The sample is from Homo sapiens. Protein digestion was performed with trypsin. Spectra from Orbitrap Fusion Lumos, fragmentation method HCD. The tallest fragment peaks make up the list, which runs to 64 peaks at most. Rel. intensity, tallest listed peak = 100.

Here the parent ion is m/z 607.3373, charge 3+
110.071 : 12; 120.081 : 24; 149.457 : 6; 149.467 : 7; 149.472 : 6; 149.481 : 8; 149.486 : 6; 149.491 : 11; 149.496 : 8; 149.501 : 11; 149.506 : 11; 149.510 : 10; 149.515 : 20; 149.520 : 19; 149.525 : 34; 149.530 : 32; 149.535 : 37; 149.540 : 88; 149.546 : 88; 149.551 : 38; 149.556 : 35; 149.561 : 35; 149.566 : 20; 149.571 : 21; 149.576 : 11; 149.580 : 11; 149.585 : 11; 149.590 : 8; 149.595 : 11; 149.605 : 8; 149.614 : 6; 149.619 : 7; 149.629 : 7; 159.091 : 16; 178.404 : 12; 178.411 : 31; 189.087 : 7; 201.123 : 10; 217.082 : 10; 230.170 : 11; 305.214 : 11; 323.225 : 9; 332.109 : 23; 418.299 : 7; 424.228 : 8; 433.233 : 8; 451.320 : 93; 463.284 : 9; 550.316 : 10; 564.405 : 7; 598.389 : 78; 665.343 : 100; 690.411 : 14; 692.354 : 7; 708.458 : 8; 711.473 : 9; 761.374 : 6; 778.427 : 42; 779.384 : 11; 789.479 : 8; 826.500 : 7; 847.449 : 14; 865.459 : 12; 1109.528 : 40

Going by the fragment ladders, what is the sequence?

Precursor m/z 607.3373 at 3+ works out to 1818.990 Da neutral mass.

y-ion ladder, read starting at the C-terminus, from H2O plus a proton (19.018):
y1 451.320: +432.302 = K(+304.21)
y2 598.389: +147.069 = F
y3 711.473: +113.084 = L/I
y4 826.500: +115.027 = D
From the last y ion up to MH+: 993.50 = unidentified residues

With a proton (1.007) as the starting point, the b ladder from the N-terminus reads:
b2 463.284: +462.277 = maybe A + S, or G + T, after taking off the terminal +304.21; order not shown
b3 550.316: +87.032 = S
b4 665.343: +115.027 = D
b5 778.427: +113.084 = L/I
b6 865.459: +87.032 = S
b8 1109.528: +244.069 = maybe D + E, or M(+15.99) + P; order not shown
Final b -> MH+ less water: 692.46 = unidentified residues

Across the two ladders, b 865.459 to the complement of y 826.500: 129.05 = E

The steps fix <gap 462.277>SDLSEDLFK(+304.21), where a mass stands for residues that they leave open. I and L are not distinguished.

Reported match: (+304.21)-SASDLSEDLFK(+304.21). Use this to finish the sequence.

462.277: (+304.21)-SA, 462.276 by calculation
Whole peptide: calculated 1818.986 Da, measured 1818.990.

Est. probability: 99%
Assignments:
- b4, 665.343
- y1, 451.320
- y2, 598.389
- b5, 778.427
- b8, 1109.528
- Imm-F, 120.081
- internal-SED, 332.109
- b6-H2O, 847.449
- b6, 865.459
- whole tag, 305.214
- b3, 550.316
- b2, 463.284
- y3, 711.473
- y4, 826.500